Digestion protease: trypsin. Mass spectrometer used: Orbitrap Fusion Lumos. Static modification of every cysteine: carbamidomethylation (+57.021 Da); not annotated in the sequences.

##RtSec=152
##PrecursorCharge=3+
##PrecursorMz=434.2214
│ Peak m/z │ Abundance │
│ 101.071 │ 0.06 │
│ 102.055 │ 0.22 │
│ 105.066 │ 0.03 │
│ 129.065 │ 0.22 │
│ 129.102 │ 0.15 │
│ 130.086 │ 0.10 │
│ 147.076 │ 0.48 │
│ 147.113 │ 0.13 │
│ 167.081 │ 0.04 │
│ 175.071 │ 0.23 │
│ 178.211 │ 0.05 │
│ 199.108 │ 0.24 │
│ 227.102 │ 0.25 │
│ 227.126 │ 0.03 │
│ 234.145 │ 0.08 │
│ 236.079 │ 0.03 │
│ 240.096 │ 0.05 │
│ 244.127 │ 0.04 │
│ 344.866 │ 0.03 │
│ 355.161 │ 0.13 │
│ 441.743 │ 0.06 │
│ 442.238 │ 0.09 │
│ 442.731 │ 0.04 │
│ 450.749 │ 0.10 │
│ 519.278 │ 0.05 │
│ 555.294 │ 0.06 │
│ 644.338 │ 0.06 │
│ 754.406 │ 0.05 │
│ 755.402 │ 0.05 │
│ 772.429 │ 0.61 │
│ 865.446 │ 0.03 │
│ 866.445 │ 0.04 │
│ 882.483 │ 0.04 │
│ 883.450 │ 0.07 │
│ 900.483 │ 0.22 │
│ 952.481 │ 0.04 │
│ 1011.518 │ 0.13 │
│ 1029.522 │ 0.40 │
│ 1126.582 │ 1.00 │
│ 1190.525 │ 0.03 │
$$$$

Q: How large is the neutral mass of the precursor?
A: It comes to 1299.642 Da, via (m/z − 1.00728) × 3.

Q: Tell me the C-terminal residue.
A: That is lysine (K).

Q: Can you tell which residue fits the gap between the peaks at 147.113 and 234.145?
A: The gap equals 87.032 and corresponds to serine (S), which has a residue mass of 87.032.

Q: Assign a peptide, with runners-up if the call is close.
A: SSPEQPRPSTSK
Confidence in the match: confident, 99%
Alternatives: none

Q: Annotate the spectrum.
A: 147.113 (y1) | 234.145 (y2) | 519.278 (y5) | 772.429 (y7) | 900.483 (y8) | 450.749 (y8++) | 1029.522 (y9) | 1126.582 (y10) | 175.071 (b2) | 129.102 (y1-H2O) | 130.086 (y1-NH3) | 755.402 (y7-NH3) | 882.483 (y8-H2O) | 441.743 (y8-H2O++) | 442.238 (y8-NH3++) | 1011.518 (y9-H2O) | 147.076 (a2) | 244.127 (a3) | 199.108 (internal PE-CO) | 227.102 (internal PE) | 355.161 (internal PEQ) | 101.071 (imm(Q)) | 102.055 (imm(E))

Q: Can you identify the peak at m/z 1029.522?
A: m/z 1029.522 is y9: the last 9 residues (EQPRPSTSK), charge 1+.

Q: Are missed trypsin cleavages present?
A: There are none.

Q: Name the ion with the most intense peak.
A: The peak at m/z 1126.582 comes from y10, that is, the last 10 residues (PEQPRPSTSK), charge 1+.